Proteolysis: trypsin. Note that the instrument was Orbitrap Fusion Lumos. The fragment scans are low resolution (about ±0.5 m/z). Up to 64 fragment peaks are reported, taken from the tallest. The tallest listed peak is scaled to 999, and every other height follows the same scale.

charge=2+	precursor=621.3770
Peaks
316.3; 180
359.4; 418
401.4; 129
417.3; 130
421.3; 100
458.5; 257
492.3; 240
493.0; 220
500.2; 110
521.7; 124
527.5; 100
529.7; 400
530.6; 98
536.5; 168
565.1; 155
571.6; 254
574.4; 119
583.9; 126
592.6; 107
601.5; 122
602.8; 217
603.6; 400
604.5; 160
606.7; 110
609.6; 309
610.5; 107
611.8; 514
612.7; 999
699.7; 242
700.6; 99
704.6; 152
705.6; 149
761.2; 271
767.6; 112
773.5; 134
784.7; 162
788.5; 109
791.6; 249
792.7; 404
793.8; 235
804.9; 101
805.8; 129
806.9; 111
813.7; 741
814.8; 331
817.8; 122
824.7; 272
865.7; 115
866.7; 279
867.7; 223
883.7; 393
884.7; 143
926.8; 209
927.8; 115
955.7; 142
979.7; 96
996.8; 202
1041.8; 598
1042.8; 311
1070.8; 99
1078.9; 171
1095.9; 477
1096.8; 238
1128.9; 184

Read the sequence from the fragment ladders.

Taking the precursor at m/z 621.3770 with its charge of 2+, we get a neutral mass of 1240.739 Da.

From the C-terminus, the y series, with water plus one proton (19.018) as its origin:
y? 359.4: +340.4 = unidentified residues
y? 458.5: +99.1 = V
y? 571.6: +113.1 = L/I
y? 699.7: +128.1 = K/Q
y? 813.7: +114.0 = N
y? 926.8: +113.1 = L/I
y? 1041.8: +115.0 = D
y? 1128.9: +87.1 = S
MH+ minus the last y ion: 112.8 = L/I

b-ion series, N-terminus onward, starting at 1.007 (a proton):
b? 316.3: +315.3 = a gap consistent with E + W
b? 784.7: +468.4 = unidentified residues
b? 883.7: +99.0 = V
b? 996.8: +113.1 = L/I
b? 1095.9: +99.1 = V
Step from the final b ion to the whole peptide (MH+ - H2O): 127.8 = K/Q

The peptide matched here is LSDLNQLVLVK; its mass is calculated as 1240.739 Da. Caveat: nothing in these steps tells L from I or K from Q.

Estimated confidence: 99%
Fragment matches: 612.7: parent-H2O++, 813.7: y7, 1041.8: y9, 1095.9: b10, 359.4: y3, 883.7: b8, 814.8: y7 M+1, 1042.8: y9 M+1, 458.5: y4, 571.6: y5, 699.7: y6, 1096.8: b10 M+1, 926.8: y8, 996.8: b9, 1128.9: y10, 316.3: b3, 784.7: b7, 565.1: y10++, 884.7: b8 M+1, 401.4: a4, 521.7: y9++, 865.7: b8-H2O, 927.8: y8 M+1, 767.6: b7-NH3, 700.6: y6 M+1, 979.7: b9-NH3